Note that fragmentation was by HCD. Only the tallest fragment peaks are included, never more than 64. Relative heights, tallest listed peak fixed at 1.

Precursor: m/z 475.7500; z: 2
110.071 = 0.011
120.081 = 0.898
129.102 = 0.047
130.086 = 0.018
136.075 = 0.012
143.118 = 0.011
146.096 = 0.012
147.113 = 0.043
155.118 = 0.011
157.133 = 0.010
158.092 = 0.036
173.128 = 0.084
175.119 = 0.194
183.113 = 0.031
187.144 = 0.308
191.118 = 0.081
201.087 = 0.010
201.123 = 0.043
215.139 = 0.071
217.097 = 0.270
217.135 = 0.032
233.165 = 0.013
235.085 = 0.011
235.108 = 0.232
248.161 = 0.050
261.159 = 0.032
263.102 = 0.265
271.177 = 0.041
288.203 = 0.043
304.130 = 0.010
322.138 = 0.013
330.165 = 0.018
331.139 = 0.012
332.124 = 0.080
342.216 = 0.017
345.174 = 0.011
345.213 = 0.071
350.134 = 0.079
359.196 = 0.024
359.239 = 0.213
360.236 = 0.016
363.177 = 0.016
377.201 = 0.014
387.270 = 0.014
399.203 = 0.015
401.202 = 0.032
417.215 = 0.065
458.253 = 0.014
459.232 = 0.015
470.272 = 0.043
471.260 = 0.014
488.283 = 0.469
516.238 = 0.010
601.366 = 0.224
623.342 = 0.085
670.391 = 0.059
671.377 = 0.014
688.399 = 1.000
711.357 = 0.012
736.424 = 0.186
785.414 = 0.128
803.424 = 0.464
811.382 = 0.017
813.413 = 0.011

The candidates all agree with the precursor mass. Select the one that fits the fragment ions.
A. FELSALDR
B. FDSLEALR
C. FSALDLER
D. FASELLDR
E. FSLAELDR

Option B, FDSLEALR. Match counts for b and y ions: 2 for A, 9 for B, 3 for C, 2 for D and 3 for E.

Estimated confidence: very high
Marked peaks: y6 688.399; immonium F 120.081; y4 488.283; y7 803.424; b2 263.102; a2 235.108; y5 601.366; y3 359.239; y1 175.119; y7-H2O 785.414; internal SL-CO 173.128; b3-H2O 332.124; b3 350.134; y6-H2O 670.391; internal SL 201.123; y4-H2O 470.272; y2 288.203; y2-NH3 271.177; y1-NH3 158.092; internal SLEA 401.202; internal SL-H2O 183.113; internal SLE 330.165; y3-NH3 342.216; y4-NH3 471.260; y6-NH3 671.377; a3 322.138; internal EA 201.087